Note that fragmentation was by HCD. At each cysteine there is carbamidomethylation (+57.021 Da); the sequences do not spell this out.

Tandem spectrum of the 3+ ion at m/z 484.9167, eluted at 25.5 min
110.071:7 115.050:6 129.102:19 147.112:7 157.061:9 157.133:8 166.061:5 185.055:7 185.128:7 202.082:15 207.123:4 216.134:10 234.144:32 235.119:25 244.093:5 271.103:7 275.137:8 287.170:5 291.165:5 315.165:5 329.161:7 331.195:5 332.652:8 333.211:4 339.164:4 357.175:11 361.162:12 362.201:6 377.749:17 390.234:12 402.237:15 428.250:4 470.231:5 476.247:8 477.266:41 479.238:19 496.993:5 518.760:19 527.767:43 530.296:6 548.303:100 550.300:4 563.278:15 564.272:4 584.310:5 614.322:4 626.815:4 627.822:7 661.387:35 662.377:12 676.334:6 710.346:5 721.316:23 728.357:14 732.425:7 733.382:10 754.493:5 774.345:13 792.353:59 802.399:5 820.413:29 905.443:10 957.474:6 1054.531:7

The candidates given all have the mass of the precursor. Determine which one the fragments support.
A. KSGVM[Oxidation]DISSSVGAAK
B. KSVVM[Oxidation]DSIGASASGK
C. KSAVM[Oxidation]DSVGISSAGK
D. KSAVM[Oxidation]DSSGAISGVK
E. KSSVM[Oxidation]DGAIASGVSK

The answer is E, KSSVM[Oxidation]DGAIASGVSK. Matches (b and y ions) = 2 for A, 5 for B, 4 for C, 4 for D and 17 for E.

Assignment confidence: 0.99
Assigned peaks: y1-H2O+ (129.102) | y1+ (147.112) | internal-AI-CO (157.133) | internal-AI (185.128) | b2+ (216.134) | y2+ (234.144) | internal-DGA (244.093) | b5++ (275.137) | internal-ASGV (315.165) | y7++ (331.195) | b6++ (332.652) | y3+ (333.211) | internal-DGAI (357.175) | b7++ (361.162) | y4+ (390.234) | b4+ (402.237) | y5+ (477.266) | precursor-NH3+++ (479.238) | y6-H2O+ (530.296) | y6+ (548.303) | y7+ (661.387) | b7+ (721.316) | b8-CH4SO+ (728.357) | y8+ (732.425) | b8-H2O+ (774.345) | b8+ (792.353) | b9+ (905.443)